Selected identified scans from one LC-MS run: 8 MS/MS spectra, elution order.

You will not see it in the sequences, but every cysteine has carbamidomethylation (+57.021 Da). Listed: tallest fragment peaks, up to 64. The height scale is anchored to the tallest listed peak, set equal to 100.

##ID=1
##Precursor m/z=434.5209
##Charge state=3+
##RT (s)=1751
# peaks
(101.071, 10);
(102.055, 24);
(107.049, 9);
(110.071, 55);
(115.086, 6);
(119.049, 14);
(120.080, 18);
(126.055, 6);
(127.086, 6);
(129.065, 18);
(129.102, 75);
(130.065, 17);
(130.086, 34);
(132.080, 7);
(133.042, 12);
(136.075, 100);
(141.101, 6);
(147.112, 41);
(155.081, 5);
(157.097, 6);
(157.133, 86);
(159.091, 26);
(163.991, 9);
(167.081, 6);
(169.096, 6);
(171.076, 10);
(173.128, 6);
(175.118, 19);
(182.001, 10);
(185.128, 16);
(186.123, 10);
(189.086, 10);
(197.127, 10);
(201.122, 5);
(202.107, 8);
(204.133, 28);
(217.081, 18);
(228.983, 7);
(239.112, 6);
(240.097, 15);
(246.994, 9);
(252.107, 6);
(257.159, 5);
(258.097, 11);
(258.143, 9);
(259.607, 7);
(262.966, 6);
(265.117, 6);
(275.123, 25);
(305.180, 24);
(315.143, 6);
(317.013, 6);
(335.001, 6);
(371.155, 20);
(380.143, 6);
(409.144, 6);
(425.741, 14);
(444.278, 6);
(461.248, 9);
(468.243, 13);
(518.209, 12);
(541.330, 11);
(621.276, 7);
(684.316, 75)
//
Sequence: HHNEYCWQK, probability 0.99
Calculated monoisotopic mass: 1300.5407 Da
Precursor neutral mass: 1300.541 Da
Fragment ions: 101.071 [Imm-Q], 102.055 [Imm-E], 110.071 [Imm-H], 129.102 [y1-H2O+], 130.086 [y1-NH3+], 133.042 [Imm-C(cam)], 136.075 [Imm-Y], 147.112 [y1+], 159.091 [Imm-W], 257.159 [y2-H2O+], 258.143 [y2-NH3+], 259.607 [b4++], 275.123 [b2+], 371.155 [b3-H2O+], 461.248 [y3+], 518.209 [b4+], 621.276 [y4+]

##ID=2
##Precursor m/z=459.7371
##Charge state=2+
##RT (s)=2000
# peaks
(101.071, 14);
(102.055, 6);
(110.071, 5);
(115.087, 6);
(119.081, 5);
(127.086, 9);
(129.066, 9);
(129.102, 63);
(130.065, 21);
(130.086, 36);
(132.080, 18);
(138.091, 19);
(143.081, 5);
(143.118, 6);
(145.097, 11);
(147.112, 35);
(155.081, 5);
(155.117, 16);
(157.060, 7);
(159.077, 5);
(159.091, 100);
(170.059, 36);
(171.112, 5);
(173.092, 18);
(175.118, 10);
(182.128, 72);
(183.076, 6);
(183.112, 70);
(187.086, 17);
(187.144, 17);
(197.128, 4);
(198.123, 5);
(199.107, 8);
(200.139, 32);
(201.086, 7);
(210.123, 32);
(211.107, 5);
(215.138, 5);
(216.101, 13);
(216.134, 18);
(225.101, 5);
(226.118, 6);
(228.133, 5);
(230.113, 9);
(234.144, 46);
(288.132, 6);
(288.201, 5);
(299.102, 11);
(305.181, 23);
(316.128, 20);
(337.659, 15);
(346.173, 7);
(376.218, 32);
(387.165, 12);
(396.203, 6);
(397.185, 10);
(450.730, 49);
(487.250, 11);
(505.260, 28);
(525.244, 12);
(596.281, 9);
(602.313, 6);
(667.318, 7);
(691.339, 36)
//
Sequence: QVWEAASK, probability 0.99
Calculated monoisotopic mass: 917.4607 Da
Species: Brugia malayi
Precursor neutral mass: 917.460 Da
Fragment ions: 101.071 [a1+], 102.055 [Imm-E], 115.087 [int. AA-CO], 129.102 [y1-H2O+], 130.086 [y1-NH3+], 143.081 [int. AA], 147.112 [y1+], 159.077 [int. AS], 159.091 [Imm-W], 173.092 [int. EA-CO], 183.076 [int. EA-H2O], 200.139 [a2+], 201.086 [int. EA], 210.123 [b2-H2O+], 211.107 [b2-NH3+], 216.134 [y2-H2O+], 228.133 [b2+], 230.113 [int. AAS], 234.144 [y2+], 288.132 [int. WE-CO], 305.181 [y3+], 316.128 [int. WE], 337.659 [y6-NH3++], 346.173 [y6++], 376.218 [y4+], 387.165 [int. WEA], 396.203 [b3-H2O+], 397.185 [b3-NH3+], 450.730 [precursor-H2O++], 487.250 [y5-H2O+], 505.260 [y5+], 525.244 [b4-H2O+], 596.281 [b5-H2O+], 667.318 [b6-H2O+], 691.339 [y6+]

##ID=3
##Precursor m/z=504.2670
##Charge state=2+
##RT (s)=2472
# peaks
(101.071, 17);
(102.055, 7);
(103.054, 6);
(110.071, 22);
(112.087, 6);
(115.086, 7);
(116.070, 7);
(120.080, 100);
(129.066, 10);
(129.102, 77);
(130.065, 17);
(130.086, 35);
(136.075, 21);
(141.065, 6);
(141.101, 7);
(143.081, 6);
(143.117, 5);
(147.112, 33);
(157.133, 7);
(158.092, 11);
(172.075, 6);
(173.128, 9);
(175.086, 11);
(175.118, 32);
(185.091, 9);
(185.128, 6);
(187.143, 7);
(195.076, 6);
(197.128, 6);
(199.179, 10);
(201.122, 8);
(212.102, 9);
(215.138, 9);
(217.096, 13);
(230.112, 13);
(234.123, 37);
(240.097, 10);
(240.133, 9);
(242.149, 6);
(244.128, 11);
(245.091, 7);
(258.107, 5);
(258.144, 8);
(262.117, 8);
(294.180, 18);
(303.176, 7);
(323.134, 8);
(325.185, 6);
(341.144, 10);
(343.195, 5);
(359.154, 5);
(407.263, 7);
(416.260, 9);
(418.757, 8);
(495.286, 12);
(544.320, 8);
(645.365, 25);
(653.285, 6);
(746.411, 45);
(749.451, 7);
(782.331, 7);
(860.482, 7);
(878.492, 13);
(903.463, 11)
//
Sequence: NFTTQLQR, probability 0.99
Calculated monoisotopic mass: 1006.5196 Da
Species: Brugia malayi
Precursor neutral mass: 1006.519 Da
Fragment ions: 101.071 [Imm-Q], 112.087 [Imm-R-NH3], 120.080 [Imm-F], 158.092 [y1-NH3+], 175.118 [y1+], 234.123 [a2+], 245.091 [b2-NH3+], 262.117 [b2+], 303.176 [y2+], 325.185 [int. TQL-H2O], 343.195 [int. TQL], 416.260 [y3+], 544.320 [y4+], 645.365 [y5+], 746.411 [y6+]

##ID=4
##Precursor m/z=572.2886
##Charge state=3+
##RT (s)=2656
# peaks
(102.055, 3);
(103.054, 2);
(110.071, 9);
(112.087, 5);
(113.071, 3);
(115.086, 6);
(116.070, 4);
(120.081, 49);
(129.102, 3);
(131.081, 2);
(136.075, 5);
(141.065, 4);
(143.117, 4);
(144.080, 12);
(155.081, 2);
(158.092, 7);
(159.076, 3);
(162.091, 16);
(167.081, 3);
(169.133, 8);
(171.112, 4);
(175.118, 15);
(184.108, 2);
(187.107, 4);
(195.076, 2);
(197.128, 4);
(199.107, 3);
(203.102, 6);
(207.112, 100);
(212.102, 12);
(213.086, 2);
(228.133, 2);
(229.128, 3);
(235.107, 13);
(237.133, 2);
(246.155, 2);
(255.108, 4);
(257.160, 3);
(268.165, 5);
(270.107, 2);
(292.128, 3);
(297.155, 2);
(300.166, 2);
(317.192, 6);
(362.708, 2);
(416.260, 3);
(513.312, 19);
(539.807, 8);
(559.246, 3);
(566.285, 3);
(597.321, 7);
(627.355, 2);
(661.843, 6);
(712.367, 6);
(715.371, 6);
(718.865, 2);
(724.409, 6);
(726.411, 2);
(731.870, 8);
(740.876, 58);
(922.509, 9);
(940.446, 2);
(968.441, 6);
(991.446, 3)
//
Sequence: SFGTEDRPTPNPVAAR, probability 0.99
Calculated monoisotopic mass: 1713.8434 Da
Species: Brugia malayi
Precursor neutral mass: 1713.844 Da
Fragment ions: 102.055 [Imm-E], 112.087 [Imm-R-NH3], 120.081 [Imm-F], 131.081 [int. GT-CO], 141.065 [int. GT-H2O], 143.117 [int. VA-CO], 158.092 [y1-NH3+], 159.076 [int. GT], 169.133 [int. PV-CO], 171.112 [int. VA], 175.118 [y1+], 184.108 [int. PN-CO], 197.128 [int. PV], 199.107 [int. PT], 207.112 [a2+], 212.102 [int. PN], 229.128 [y2-NH3+], 235.107 [b2+], 246.155 [y2+], 257.160 [y5++], 268.165 [int. PVA], 292.128 [b3+], 300.166 [y3-NH3+], 317.192 [y3+], 362.708 [y7++], 416.260 [y4+], 513.312 [y5+], 539.807 [y10++], 566.285 [precursor-H2O+++], 597.321 [y11++], 627.355 [y6+], 661.843 [y12++], 712.367 [y13++], 724.409 [y7+], 731.870 [y14-H2O++], 740.876 [y14++], 922.509 [y9+], 991.446 [b9+]

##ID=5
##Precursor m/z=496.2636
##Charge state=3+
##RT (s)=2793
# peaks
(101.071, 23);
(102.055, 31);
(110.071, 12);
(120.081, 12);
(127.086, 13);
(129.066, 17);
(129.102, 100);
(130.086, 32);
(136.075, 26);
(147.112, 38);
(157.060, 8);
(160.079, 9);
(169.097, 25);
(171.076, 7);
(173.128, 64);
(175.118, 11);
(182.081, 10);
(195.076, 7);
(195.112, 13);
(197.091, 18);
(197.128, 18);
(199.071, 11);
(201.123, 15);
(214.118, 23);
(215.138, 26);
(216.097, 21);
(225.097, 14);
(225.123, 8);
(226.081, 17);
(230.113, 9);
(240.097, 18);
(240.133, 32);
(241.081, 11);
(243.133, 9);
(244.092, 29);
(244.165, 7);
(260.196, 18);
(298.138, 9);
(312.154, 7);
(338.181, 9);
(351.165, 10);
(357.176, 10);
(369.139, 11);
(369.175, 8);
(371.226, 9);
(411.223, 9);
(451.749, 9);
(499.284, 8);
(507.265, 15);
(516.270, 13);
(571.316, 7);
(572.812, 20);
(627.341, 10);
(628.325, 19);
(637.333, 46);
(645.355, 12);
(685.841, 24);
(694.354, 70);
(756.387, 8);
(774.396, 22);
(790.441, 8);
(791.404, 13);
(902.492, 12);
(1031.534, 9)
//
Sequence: VNELEKEEQQLK, probability 0.99
Calculated monoisotopic mass: 1485.7675 Da
Species: Brugia malayi
Precursor neutral mass: 1485.769 Da
Fragment ions: 101.071 [Imm-Q], 102.055 [Imm-E], 129.102 [y1-H2O+], 130.086 [y1-NH3+], 147.112 [y1+], 197.091 [b2-NH3+], 214.118 [b2+], 260.196 [y2+], 357.176 [int. NEL], 371.226 [y3-NH3+], 451.749 [y7++], 499.284 [y4-NH3+], 507.265 [y8-H2O++], 516.270 [y8++], 572.812 [y9++], 627.341 [y5-H2O+], 628.325 [y5-NH3+], 637.333 [y10++], 645.355 [y5+], 685.841 [y11-NH3++], 694.354 [y11++], 756.387 [y6-H2O+], 774.396 [y6+], 902.492 [y7+], 1031.534 [y8+]

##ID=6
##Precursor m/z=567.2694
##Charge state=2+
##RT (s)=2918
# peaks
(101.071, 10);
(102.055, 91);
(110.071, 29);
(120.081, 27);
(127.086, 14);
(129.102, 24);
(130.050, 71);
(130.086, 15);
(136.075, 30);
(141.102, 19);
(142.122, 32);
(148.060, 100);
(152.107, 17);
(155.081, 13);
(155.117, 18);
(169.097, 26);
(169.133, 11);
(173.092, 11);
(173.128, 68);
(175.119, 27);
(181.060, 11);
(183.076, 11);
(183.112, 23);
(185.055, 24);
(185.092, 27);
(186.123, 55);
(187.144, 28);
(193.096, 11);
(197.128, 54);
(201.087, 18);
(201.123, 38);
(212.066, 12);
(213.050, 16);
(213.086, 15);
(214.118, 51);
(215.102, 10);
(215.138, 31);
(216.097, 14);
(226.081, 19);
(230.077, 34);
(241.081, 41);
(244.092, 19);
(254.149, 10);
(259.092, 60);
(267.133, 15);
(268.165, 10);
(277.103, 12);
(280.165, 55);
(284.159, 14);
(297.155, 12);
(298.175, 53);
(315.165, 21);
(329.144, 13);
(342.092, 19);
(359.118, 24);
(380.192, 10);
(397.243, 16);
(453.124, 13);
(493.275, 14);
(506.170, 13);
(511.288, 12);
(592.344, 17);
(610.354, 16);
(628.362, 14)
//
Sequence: LTTVNVDNEE, probability 0.90
Calculated monoisotopic mass: 1132.5248 Da
Species: Brugia malayi
Precursor neutral mass: 1132.524 Da
Fragment ions: 102.055 [Imm-E], 130.050 [y1-H2O+], 148.060 [y1+], 187.144 [a2+], 197.128 [b2-H2O+], 215.138 [b2+], 259.092 [y2-H2O+], 277.103 [y2+], 297.155 [int. TVN-H2O], 298.175 [b3-H2O+], 315.165 [int. TVN], 329.144 [int. NVD], 359.118 [int. DNE], 397.243 [b4-H2O+], 506.170 [y4+], 511.288 [b5-H2O+], 610.354 [b6-H2O+], 628.362 [b6+]

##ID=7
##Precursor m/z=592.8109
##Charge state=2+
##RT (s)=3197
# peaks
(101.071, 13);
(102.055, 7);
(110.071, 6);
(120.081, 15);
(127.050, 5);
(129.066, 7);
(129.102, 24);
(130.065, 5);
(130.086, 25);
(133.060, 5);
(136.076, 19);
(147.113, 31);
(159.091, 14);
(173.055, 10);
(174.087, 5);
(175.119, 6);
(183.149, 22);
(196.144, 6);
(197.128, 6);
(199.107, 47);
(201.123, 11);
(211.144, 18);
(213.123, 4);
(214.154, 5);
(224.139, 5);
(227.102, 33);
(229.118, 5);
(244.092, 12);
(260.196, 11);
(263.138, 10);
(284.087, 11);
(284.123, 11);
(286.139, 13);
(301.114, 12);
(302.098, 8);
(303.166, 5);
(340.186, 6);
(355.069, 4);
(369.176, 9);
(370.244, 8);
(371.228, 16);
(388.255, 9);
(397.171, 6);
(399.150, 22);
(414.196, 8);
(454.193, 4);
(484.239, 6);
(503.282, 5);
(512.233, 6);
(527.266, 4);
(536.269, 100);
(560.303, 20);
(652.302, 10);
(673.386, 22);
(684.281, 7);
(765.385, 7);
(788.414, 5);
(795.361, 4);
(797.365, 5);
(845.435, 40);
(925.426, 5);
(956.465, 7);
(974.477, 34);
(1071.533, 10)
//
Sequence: LPEGDLGDQIK, probability 0.99
Calculated monoisotopic mass: 1183.6085 Da
Precursor neutral mass: 1183.607 Da
Fragment ions: 101.071 [Imm-Q], 102.055 [Imm-E], 129.102 [y1-H2O+], 130.086 [y1-NH3+], 147.113 [y1+], 173.055 [int. GD], 183.149 [a2+], 199.107 [int. PE-CO], 201.123 [int. DL-CO], 211.144 [b2+], 227.102 [int. PE], 229.118 [int. DL], 244.092 [int. DQ], 260.196 [y2+], 284.087 [int. EGD-H2O], 284.123 [int. PEG], 286.139 [int. GDL], 301.114 [int. GDQ], 302.098 [int. EGD], 340.186 [b3+], 370.244 [y3-H2O+], 371.228 [y3-NH3+], 388.255 [y3+], 399.150 [int. PEGD], 414.196 [int. LGDQ], 484.239 [a5+], 503.282 [y4+], 512.233 [b5+], 527.266 [y10-H2O++], 536.269 [y10++], 560.303 [y5+], 673.386 [y6+], 788.414 [y7+], 797.365 [b8+], 845.435 [y8+], 925.426 [b9+], 956.465 [y9-H2O+], 974.477 [y9+], 1071.533 [y10+]

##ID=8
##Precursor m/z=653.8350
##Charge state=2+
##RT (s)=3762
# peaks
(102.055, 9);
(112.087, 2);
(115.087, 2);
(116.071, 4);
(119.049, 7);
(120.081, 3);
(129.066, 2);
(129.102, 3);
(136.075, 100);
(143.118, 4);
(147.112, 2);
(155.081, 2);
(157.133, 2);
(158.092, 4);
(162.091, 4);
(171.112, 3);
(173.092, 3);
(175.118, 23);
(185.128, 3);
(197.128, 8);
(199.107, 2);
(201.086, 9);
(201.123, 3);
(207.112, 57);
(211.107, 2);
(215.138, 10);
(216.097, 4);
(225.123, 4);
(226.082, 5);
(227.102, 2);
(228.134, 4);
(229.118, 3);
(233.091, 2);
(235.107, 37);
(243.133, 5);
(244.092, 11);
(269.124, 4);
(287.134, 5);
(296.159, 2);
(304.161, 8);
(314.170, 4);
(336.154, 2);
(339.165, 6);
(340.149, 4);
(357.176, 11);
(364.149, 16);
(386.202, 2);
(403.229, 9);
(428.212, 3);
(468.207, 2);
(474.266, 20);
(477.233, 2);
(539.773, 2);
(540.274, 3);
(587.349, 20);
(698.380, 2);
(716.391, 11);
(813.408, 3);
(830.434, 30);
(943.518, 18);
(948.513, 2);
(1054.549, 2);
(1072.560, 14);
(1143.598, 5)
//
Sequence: YAELNELAVER, probability 0.99
Calculated monoisotopic mass: 1305.6565 Da
Precursor neutral mass: 1305.655 Da
Fragment ions: 102.055 [Imm-E], 112.087 [Imm-R-NH3], 136.075 [Imm-Y], 143.118 [int. AV-CO], 157.133 [int. LA-CO], 158.092 [y1-NH3+], 171.112 [int. AV], 173.092 [int. AE-CO], 175.118 [y1+], 185.128 [int. LA], 201.086 [int. AE], 201.123 [int. VE-CO], 207.112 [a2+], 211.107 [int. VE-H2O], 215.138 [int. EL-CO], 216.097 [int. NE-CO], 225.123 [int. EL-H2O], 226.082 [int. NE-H2O], 228.134 [int. LN], 229.118 [int. VE], 235.107 [b2+], 243.133 [int. EL], 244.092 [int. NE], 287.134 [y2-NH3+], 296.159 [int. AEL-H2O], 304.161 [y2+], 314.170 [int. AEL], 336.154 [a3+], 339.165 [int. ELN-H2O], 357.176 [int. ELN], 364.149 [b3+], 386.202 [y3-NH3+], 403.229 [y3+], 428.212 [int. AELN], 474.266 [y4+], 477.233 [b4+], 587.349 [y5+], 698.380 [y6-H2O+], 716.391 [y6+], 813.408 [y7-NH3+], 830.434 [y7+], 943.518 [y8+], 1054.549 [y9-H2O+], 1072.560 [y9+], 1143.598 [y10+]

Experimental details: Organism(s): Brugia malayi. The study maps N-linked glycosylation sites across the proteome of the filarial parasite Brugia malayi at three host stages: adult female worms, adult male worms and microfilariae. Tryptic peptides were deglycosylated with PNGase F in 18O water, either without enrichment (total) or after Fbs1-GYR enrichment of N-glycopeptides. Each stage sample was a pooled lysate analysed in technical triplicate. Sample details: material: microfilariae; time: microfilariae; treatment: PNGase F deglycosylation in 18O water; extract: total tryptic peptides (no enrichment). The proteins were cleaved with trypsin. The peptide ions were fragmented by HCD; the mass spectrometer was Q Exactive.